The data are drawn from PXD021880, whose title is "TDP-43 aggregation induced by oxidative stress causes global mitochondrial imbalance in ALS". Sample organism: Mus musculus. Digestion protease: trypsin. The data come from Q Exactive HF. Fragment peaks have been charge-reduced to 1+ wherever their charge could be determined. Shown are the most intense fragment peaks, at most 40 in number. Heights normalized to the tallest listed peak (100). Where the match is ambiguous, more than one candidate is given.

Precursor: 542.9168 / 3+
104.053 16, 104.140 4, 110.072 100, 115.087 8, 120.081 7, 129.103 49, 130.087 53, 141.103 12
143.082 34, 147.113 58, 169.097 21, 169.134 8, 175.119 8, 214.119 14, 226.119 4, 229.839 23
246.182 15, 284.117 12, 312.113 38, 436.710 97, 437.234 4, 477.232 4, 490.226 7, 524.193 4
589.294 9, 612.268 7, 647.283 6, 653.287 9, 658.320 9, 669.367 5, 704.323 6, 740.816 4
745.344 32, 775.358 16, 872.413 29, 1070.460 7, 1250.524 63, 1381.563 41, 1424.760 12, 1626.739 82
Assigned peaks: 110.07 = imm H; 1626.74 = parent+; 1250.52 = b10+; 147.11 = y1+; 130.09 = y1-NH3+; 129.10 = y1-H2O+; 1381.56 = b11+; 312.11 = b2+; 745.34 = y12++; 104.05 = imm M; 246.18 = y2+; 284.12 = a2+; 658.32 = y11++; 524.19 = b4-H2O+; 437.23 = y7++; 740.82 = b12++
Putative peptide: HC[Propionamide]TEPDRPNEMVK - very likely
Modifications: propionamide on C2; Calculated mass: 1625.7290 Da; Mass error: -0.3 ppm; Matched intensity: 62%; Cleavages seen: 6 of 12; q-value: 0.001; Protein: RNA-directed DNA polymerase (Q61709); Residues: 365-377; Measured neutral mass: 1625.729 Da; Stretches of unproven order: T3-D6, R7-E10